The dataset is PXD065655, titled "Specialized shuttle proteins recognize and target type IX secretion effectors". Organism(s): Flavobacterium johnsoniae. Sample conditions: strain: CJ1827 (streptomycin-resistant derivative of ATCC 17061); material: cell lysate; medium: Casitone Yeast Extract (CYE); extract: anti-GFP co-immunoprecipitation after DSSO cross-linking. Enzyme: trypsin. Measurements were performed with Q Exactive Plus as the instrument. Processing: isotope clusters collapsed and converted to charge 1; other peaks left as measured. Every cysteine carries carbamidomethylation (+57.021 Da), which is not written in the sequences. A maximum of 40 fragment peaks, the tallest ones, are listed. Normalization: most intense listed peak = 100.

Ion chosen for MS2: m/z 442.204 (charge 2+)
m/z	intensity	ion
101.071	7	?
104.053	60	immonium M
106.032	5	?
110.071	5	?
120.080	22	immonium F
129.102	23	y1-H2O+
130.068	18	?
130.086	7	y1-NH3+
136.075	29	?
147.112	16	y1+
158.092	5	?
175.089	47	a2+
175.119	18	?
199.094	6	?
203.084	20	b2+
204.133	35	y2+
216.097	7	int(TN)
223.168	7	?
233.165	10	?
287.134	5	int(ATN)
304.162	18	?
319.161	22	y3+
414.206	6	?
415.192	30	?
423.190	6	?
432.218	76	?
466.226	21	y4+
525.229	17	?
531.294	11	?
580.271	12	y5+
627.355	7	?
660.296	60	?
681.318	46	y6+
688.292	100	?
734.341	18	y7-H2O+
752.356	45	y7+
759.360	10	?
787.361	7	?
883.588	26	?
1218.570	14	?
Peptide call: MATNFN(deam)GK, almost certain, 99%
Theoretical neutral mass: 882.3906 Da; Cleavages seen: 7 of 7; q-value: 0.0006; From protein: Predicted pyrophosphatase or phosphodiesterase, AlkP superfamily (SAMN05444388_102662, A0A1M5JRF8); Residues: 141-148; Protein's organism: Flavobacterium johnsoniae; Order not shown by the fragments: none